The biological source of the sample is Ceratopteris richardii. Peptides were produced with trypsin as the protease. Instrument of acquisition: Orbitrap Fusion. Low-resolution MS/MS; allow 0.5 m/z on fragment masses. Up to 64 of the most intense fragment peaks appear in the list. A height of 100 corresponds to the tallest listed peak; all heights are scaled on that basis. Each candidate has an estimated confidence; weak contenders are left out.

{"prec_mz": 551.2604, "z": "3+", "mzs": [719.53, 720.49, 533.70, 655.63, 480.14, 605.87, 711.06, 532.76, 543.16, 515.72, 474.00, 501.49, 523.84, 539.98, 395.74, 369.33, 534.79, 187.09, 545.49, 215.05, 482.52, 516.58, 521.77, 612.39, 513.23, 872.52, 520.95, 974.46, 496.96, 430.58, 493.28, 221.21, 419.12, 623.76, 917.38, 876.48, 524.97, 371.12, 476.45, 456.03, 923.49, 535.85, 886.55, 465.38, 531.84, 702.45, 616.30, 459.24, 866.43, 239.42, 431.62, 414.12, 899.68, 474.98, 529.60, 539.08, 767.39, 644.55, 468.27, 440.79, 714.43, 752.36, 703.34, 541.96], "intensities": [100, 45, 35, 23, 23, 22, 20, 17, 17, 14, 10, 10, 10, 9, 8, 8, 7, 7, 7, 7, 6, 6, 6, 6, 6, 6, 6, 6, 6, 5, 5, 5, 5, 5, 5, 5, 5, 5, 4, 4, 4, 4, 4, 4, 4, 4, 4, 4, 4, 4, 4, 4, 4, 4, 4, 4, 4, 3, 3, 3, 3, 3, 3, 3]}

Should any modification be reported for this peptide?
No, there is none to report.

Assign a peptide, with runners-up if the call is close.
DVQVDSEKTDETSAK (high)

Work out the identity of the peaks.
605.87	y_11^2+
655.63	y_12^2+
719.53	y_13^2+
480.14	y_13^3+
215.05	b_2
501.49	b_9^2+
474.00	y_13-18^3+
187.09	a_2

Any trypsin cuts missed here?
Missed after K8; count 1.